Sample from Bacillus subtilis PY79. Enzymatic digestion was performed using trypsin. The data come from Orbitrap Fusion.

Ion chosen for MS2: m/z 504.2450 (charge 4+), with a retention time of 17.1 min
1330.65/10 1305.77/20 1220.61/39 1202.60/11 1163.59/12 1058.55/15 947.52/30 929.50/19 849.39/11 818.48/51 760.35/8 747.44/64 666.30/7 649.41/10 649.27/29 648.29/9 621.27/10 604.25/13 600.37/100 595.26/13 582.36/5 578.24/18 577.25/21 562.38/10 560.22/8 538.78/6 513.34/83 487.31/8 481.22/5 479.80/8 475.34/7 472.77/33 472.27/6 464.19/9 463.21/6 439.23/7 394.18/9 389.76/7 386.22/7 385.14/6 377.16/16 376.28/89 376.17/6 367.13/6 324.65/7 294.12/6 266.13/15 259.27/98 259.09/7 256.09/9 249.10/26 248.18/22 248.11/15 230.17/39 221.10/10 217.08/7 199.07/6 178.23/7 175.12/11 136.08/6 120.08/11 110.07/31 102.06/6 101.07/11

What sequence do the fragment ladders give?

In neutral form, the 4+ precursor at m/z 504.2450 has a mass of 2012.951 Da.

With water plus a proton (19.018) as the starting point, the y ladder from the C-terminus reads:
y1 376.28: +357.26 = K(+229.16)
y2 513.34: +137.06 = H
y3 600.37: +87.03 = S
y4 747.44: +147.07 = F
y5 818.48: +71.04 = A
y6 947.52: +129.04 = E
y8 1163.59: +216.07 = perhaps D + T, or E + S (order unknown)
y9 1220.61: +57.02 = G
Remaining mass between the last y ion and MH+: 793.35 = an open gap

Beginning at a proton (1.007), read the b ions from the N-terminus:
b2 266.13: +265.12 = perhaps H + Q (order unknown)
b3 394.18: +128.05 = Q
b4 481.22: +87.04 = S
b5 595.26: +114.04 = N
b6 666.30: +71.04 = A

b 666.30 plus y 1220.61 differs from the neutral mass plus two protons by 128.06 = Q

These steps get as far as [265.12 Da]QSNAQG[216.07 Da]EAFSHK(tmt), leaving the gaps open.

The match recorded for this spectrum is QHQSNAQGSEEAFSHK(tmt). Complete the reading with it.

265.12 Da is QH, whose residues add up to 265.117.
216.07 Da is SE, whose residues add up to 216.075.
The peptide's calculated mass is 2012.950 Da.

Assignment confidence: almost certain, 99%
Annotated peaks:
- a1, 101.07
- immonium E, 102.06
- immonium H, 110.07
- immonium F, 120.08
- internal SE-H2O, 199.07
- internal SE, 217.08
- tag ion, 230.17
- b2-H2O, 248.11
- b2-NH3, 249.10
- internal EE, 259.09
- b2, 266.13
- b6-H2O++, 324.65
- b3-H2O, 376.17
- y1, 376.28
- b3-NH3, 377.16
- b3, 394.18
- b4-H2O, 463.21
- b4-NH3, 464.19
- b4, 481.22
- y2, 513.34
- y7++, 538.78
- b5-H2O, 577.25
- b5-NH3, 578.24
- y3-H2O, 582.36
- b5, 595.26
- y3, 600.37
- b6-H2O, 648.29
- b6-NH3, 649.27
- b6, 666.30
- y4, 747.44
- y5, 818.48
- y6-H2O, 929.50
- y6, 947.52
- y7-H2O, 1058.55
- y8, 1163.59
- y9-H2O, 1202.60
- y9, 1220.61